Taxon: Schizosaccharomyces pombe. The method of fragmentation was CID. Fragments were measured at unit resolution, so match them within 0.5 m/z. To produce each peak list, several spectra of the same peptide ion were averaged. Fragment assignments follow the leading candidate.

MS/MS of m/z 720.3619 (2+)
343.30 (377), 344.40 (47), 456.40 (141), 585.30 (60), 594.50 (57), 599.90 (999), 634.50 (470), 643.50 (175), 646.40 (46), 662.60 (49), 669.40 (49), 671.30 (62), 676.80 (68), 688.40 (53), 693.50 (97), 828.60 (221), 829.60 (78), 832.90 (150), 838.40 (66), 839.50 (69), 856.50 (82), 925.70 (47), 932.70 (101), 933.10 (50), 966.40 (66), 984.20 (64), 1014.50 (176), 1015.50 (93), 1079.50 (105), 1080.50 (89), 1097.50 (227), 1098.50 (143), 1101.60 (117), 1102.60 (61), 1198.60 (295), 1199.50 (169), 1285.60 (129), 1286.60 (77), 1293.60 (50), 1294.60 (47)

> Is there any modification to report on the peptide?
None to report.

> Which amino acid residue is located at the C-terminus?
It is lysine (K).

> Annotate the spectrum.
343.30 → y(3)
456.40 → y(4)
585.30 → y(5)
599.90 → y(10)^2
634.50 → y(11)-H2O^2
643.50 → y(11)^2
828.60 → y(7)
829.60 → y(7) isotope
838.40 → b(8)-NH3
966.40 → b(9)-H2O
1014.50 → y(8)
1015.50 → y(8) isotope
1079.50 → b(10)-H2O
1097.50 → b(10)
1098.50 → b(10) isotope
1101.60 → y(9)
1102.60 → y(9) isotope
1198.60 → y(10)
1199.50 → y(10) isotope
1285.60 → y(11)
1286.60 → y(11) isotope
1293.60 → b(12)
1294.60 → b(12) isotope

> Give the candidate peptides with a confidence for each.
GPSPSWNEEIPVK
ID confidence: 99%

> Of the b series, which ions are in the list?
b10 and b12.

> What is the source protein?
Uncharacterized protein C962.01 (SPCC962.01, O14065), residues 1365 to 1377.

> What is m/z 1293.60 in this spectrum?
Peak at m/z 1293.60, assigned b(12): the first 12 residues (GPSPSWNEEIPV), charge 1+.

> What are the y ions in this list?
y3, y4, y5, y7, y8, y9, y10 and y11.